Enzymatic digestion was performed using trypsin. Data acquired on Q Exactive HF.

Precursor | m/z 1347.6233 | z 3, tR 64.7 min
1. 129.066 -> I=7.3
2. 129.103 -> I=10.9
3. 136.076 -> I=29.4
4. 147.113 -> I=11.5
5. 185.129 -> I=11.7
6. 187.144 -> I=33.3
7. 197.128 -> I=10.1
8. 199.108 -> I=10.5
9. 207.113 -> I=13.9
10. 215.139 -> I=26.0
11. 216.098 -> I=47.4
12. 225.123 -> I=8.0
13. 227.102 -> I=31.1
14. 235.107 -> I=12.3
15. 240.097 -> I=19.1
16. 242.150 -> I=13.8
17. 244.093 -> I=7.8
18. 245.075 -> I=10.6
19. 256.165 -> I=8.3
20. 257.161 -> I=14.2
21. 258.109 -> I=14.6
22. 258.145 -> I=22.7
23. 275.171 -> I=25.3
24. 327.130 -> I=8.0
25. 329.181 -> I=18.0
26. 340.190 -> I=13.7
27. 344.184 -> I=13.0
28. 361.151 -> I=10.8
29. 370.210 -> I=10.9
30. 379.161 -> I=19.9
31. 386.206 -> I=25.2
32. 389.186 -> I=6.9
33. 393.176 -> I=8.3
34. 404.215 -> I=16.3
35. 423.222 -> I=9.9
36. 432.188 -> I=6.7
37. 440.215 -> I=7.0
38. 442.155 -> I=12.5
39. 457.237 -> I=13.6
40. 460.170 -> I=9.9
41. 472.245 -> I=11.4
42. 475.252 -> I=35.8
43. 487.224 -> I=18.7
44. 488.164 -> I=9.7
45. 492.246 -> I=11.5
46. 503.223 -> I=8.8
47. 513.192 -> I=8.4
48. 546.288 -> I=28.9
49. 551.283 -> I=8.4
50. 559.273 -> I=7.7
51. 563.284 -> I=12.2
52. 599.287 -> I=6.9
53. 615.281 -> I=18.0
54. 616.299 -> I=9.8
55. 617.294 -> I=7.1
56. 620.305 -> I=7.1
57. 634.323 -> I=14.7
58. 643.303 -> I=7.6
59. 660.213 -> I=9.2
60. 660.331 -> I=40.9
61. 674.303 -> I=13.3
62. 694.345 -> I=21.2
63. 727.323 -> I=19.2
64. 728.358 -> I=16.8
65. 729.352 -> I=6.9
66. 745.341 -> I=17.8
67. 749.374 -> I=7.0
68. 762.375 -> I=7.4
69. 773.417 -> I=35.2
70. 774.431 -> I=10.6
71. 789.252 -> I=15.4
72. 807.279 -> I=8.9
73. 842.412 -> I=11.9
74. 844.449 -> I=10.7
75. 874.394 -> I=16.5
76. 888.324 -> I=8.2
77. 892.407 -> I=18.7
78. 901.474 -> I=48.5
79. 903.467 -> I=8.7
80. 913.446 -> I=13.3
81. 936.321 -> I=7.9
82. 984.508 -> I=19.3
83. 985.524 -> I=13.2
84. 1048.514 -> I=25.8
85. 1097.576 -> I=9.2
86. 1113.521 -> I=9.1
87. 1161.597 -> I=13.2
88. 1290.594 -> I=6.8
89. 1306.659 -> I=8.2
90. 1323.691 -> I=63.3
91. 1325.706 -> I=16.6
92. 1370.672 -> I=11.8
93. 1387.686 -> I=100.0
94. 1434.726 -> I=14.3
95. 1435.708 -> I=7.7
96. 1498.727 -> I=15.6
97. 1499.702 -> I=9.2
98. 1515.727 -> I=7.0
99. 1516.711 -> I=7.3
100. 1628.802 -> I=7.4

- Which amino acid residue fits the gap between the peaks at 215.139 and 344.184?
  A difference of 129.045 is observed; it matches glutamate (E), residue mass 129.043.

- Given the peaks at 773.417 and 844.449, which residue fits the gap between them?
  Spacing 71.032 -> alanine (A), residue mass 71.037.

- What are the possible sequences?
  TIEQSDAFGDEDQDEVLAAYSQLQPEIM(ox)GALNAAEQK (0.99)

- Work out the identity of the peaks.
  - 147.11: y1 +K
- 275.17: y2 +Q
- 404.22: y3 +E
- 475.25: y4 +A
- 546.29: y5 +A
- 660.33: y6 +N
- 773.42: y7 +L
- 844.45: y8 +A
- 901.47: y9 +G
- 1048.51: y10 +M(ox)
- 1161.60: y11 +I
- 1387.69: y13 +PE
- 694.35: y13²⁺
- 1515.73: y14 +Q
- 215.14: b2 +TI
- 344.18: b3 +E
- 472.25: b4 +Q
- 559.27: b5 +S
- 674.30: b6 +D
- 745.34: b7 +A
- 892.41: b8 +F
- 129.10: y1-H2O
- 257.16: y2-H2O
- 258.15: y2-NH3
- 386.21: y3-H2O
- 457.24: y4-H2O
- 643.30: y6-NH3
- 984.51: y10-CH4SO
- 1323.69: y13-CH4SO
- 1370.67: y13-NH3
- 1498.73: y14-NH3
- 749.37: y14-H2O²⁺
- 913.45: y17-H2O²⁺
- 197.13: b2-H2O
- 727.32: b7-H2O
- 874.39: b8-H2O
- 187.14: a2
- 129.07: int GA
- 185.13: int LA
- 199.11: int PE-CO
- 207.11: int AY-CO
- 216.10: int QS
- 227.10: int PE
- 235.11: int AY
- 240.10: int EQ-H2O
- 242.15: int QL
- 244.09: int DQ
- 245.08: int DE
- 256.17: int LAA
- 258.11: int EQ
- 329.18: int SQL
- 340.19: int PEI
- 361.15: int YSQ-H2O
- 370.21: int QLQ
- 379.16: int YSQ
- 389.19: int IM(ox)GA
- 393.18: int AAYS
- 460.17: int EQSD
- 487.22: int PEIM(ox)
- 488.16: int DEDQ
- 492.25: int YSQL
- 615.28: int PEIM(ox)GA
- 136.08: Imm-Y

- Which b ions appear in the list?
  b2, b3, b4, b5, b6, b7 and b8.

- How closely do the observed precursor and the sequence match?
  m/z (calc) = 1347.6233; error = 0.0 ppm.

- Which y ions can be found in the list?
  y1, y2, y3, y4, y5, y6, y7, y8, y9, y10, y11, y13 and y14.

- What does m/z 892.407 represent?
  m/z 892.407 corresponds to b8, i.e. the first 8 residues (TIEQSDAF), charge 1+.